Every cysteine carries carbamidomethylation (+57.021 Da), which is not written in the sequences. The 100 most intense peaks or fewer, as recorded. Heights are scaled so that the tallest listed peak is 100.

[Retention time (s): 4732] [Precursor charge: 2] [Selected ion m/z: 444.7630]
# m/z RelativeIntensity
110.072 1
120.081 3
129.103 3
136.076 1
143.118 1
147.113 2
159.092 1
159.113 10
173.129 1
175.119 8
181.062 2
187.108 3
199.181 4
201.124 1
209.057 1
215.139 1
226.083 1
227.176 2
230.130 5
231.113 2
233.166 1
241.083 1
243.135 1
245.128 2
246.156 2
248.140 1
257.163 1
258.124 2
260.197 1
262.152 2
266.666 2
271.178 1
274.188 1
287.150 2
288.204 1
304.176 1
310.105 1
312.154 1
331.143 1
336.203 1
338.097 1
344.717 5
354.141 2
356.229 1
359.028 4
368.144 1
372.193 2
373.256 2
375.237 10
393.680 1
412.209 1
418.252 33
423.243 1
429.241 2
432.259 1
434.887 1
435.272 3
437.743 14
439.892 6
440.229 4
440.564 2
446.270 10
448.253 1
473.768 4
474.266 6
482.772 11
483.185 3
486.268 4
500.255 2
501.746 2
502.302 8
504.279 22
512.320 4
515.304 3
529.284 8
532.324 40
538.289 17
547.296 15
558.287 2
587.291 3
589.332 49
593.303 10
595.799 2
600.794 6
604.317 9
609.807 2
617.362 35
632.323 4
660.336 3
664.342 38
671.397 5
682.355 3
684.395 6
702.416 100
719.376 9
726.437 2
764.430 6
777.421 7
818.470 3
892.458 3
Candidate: SVLSEVVR
How sure: 0.99
Modified residues: none
Molecular formula: C38H69N11O13
Calculated mass: 887.5076 Da
Mass error: +4.3 ppm
Share of listed intensity explained: 28%
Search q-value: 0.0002
From protein: Chromatin remodelling complex protein SNF2L,putative (BN1205_021220, B9Q487)
Peak labels: {"175.12": "y1", "274.19": "y2", "373.26": "y3", "502.30": "y4", "589.33": "y5", "702.42": "y6", "187.11": "b2", "257.16": "y2-NH3", "356.23": "y3-NH3", "159.11": "a2"}

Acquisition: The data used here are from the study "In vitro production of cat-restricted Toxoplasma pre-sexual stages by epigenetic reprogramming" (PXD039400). The study covers Homo sapiens and Toxoplasma gondii RH. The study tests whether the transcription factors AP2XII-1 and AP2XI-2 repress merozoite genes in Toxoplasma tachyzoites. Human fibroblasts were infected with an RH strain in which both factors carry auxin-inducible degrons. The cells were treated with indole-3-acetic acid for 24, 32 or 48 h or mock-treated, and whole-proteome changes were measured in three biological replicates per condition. Conditions of this sample: strain: RH AP2XII-1 mAID / AP2XI-2 mAID; material: infected human foreskin fibroblast cells; genotype: AP2XII-1 and AP2XI-2 conditional double knockdown (auxin-inducible degron); treatment: indole-3-acetic acid (AP2 depletion); time: 48 h; medium: DMEM with 10% fetal bovine serum. Protease used: trypsin. Analysis was carried out on Q Exactive HF.